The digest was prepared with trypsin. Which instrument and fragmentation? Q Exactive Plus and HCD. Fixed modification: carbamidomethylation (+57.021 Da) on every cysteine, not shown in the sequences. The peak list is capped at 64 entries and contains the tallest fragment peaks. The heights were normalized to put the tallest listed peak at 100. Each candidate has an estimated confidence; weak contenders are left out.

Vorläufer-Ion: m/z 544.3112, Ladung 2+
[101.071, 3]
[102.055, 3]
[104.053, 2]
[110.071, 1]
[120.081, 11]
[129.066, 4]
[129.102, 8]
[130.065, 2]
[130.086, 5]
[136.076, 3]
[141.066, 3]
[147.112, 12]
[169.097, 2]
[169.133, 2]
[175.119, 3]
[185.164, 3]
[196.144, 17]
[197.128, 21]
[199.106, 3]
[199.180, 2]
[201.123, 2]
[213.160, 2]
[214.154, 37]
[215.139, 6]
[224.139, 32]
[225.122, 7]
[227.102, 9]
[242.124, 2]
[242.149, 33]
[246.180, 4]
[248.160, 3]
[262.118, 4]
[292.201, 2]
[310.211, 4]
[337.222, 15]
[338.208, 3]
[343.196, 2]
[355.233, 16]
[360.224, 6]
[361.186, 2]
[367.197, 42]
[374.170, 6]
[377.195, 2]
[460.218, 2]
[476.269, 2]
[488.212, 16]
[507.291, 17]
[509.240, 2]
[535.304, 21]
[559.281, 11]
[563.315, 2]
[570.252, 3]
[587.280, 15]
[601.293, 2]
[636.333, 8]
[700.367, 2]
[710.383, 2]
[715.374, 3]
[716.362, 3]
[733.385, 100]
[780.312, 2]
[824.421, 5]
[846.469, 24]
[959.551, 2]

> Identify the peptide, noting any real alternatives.
QLIPEFNVK
Estimated confidence: 99%

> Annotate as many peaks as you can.
m/z 101.071: a1
m/z 102.055: Imm-E
m/z 120.081: Imm-F
m/z 129.102: y1-18
m/z 130.086: y1-17
m/z 147.112: y1
m/z 199.106: int. PE-28
m/z 214.154: a2
m/z 224.139: b2-18
m/z 225.122: b2-17
m/z 227.102: int. PE
m/z 242.149: b2
m/z 246.180: y2
m/z 262.118: int. FN
m/z 337.222: b3-18
m/z 338.208: b3-17
m/z 343.196: y3-17
m/z 355.233: b3
m/z 360.224: y3
m/z 361.186: int. FNV
m/z 367.197: y6^2
m/z 374.170: int. PEF
m/z 488.212: int. PEFN
m/z 507.291: y4
m/z 535.304: precursor-18^2
m/z 563.315: b5-18
m/z 587.280: int. PEFNV
m/z 636.333: y5
m/z 710.383: b6-18
m/z 715.374: y6-18
m/z 716.362: y6-17
m/z 733.385: y6
m/z 824.421: b7-18
m/z 846.469: y7
m/z 959.551: y8

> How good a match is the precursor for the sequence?
With a calculated m/z of 544.3109, the error comes to +0.5 ppm.

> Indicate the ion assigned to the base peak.
m/z 733.385 corresponds to y6, i.e. the last 6 residues (PEFNVK), charge 1+.

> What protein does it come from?
Lipoxygenase domain-containing protein (AXG93_312s1140, A0A176W6R5), residues 754 to 762.